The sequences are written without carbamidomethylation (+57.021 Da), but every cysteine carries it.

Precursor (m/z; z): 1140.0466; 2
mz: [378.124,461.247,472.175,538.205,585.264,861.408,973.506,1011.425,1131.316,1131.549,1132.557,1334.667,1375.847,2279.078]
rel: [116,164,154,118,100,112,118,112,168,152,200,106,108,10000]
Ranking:
1. EM(ox)GGYLLVDEAHSMGVLGATGR	35%
2. EMGGYLLVDEAHSM(ox)GVLGATGR	20%
3. another sequence or form	45%
Observed mass: 2278.079 Da
Matched peaks (top candidate): 2279.078 parent | 461.247 y5 | 1131.549 parent-NH3++ | 973.506 y19++ | 861.408 b8-H2O

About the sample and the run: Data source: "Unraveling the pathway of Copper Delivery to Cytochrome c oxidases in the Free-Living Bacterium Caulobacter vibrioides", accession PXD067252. This sample is of Caulobacter vibrioides NA1000 origin. Washed cell pellets lysed by pressure disruption with 0.01% SDS; FASP with DTT/iodoacetamide and overnight trypsin digestion; nanoElute C18 25 cm nano-LC coupled to timsTOF Pro, DDA-PASEF, Mascot search. Sample details: strain: NA1000; material: whole cells. Digestion protease: trypsin. Recorded on timsTOF Pro.